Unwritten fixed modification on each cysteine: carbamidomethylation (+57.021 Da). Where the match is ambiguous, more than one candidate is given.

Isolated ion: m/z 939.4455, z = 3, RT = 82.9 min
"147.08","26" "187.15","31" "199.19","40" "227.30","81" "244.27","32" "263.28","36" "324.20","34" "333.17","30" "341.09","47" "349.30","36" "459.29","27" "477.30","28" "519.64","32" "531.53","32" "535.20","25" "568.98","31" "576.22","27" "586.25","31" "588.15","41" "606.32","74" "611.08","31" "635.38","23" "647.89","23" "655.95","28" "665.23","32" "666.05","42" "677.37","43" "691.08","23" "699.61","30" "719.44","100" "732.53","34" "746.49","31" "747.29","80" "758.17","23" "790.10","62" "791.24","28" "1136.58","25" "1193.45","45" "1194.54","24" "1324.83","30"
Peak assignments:
y1 147.08
a2 199.19
b2 227.30
y3 349.30
y4-H2O 459.29
y4 477.30
y10 2+ or b9 2+ 568.98
y5 606.32
y6 719.44
b6 732.53
b12 2+ 747.29
y10 or b9 1136.58
y11 1193.45
y11 iso1 1194.54
y12 1324.83
Top candidate: ILLDNYCFPENLMGM[Oxidation]QAAIEQAMK (almost certain)
Elemental formula: C122H194N30O38S4; Monoisotopic mass: 2815.3053 Da; Error: +3.3 ppm; Intensity explained: 46%; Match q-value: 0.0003; Precursor neutral mass: 2815.315 Da; Order not fixed by the main ion series: L3-Y6, C7-L12, G14-A18, A22-M23

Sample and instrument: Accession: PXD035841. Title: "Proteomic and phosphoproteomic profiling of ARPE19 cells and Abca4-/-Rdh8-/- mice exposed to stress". The study covers Homo sapiens and Mus musculus. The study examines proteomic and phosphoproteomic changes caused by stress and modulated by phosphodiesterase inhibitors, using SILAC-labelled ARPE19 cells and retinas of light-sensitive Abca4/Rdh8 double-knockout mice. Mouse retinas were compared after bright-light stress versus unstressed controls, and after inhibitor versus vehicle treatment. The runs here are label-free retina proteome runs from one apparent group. The sample: genotype: Abca4-/-Rdh8-/- double knockout; material: retina. The protein sample was treated with trypsin for digestion. MS/MS on Orbitrap Fusion Lumos, fragmentation by HCD. Fragments were measured at unit resolution, so match them within 0.5 m/z.